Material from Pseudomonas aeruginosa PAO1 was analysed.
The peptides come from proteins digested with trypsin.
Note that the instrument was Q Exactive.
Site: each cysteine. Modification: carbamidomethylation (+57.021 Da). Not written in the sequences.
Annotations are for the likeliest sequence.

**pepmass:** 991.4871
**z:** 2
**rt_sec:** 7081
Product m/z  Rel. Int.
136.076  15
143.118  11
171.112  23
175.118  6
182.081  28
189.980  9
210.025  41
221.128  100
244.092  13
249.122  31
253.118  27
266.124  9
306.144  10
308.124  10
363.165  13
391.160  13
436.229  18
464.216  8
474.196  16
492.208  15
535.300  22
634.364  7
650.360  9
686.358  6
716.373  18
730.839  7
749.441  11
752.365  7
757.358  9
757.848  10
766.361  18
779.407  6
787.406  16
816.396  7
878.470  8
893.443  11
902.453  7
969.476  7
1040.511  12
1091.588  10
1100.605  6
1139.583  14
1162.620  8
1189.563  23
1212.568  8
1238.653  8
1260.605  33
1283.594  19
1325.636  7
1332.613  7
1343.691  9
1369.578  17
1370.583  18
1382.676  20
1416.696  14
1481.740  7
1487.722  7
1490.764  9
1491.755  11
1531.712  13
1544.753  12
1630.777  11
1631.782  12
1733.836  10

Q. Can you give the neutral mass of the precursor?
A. (m/z − 1.00728) × 2 = 1980.960 Da.

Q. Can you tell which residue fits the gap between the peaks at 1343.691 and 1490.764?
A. The difference is 147.073, which corresponds to phenylalanine (F), residue mass 147.068.

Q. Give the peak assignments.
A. immonium Y (136.076) | AV-28 internal (143.118) | AV internal (171.112) | y1 (182.081) | a2 (221.128) | NE internal (244.092) | b2 (249.122) | y2 (253.118) | HQ internal (266.124) | b3 (306.144) | b4 (363.165) | EFN internal (391.160) | VHQA internal (436.229) | a5 (464.216) | b5-18 (474.196) | b5 (492.208) | b13^2+ (730.839) | b14-18^2+ (757.358) | b14-17^2+ (757.848) | b14^2+ (766.361) | y7 (787.406) | y10 (1100.605) | b12 (1332.613) | y12 (1343.691) | y13 (1490.764) | y13 13C (1491.755) | b14 (1531.712) | b15 (1630.777) | b15 13C (1631.782) | y16 (1733.836)

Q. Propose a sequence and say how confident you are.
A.
- TFGGEFNETLVHQAVVAY, probability 99%

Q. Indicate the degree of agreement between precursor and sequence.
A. Theory gives m/z 991.4863; the error is then +0.8 ppm.

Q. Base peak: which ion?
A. The peak at m/z 221.128 comes from a2, that is, the first 2 residues (TF), charge 1+, minus CO.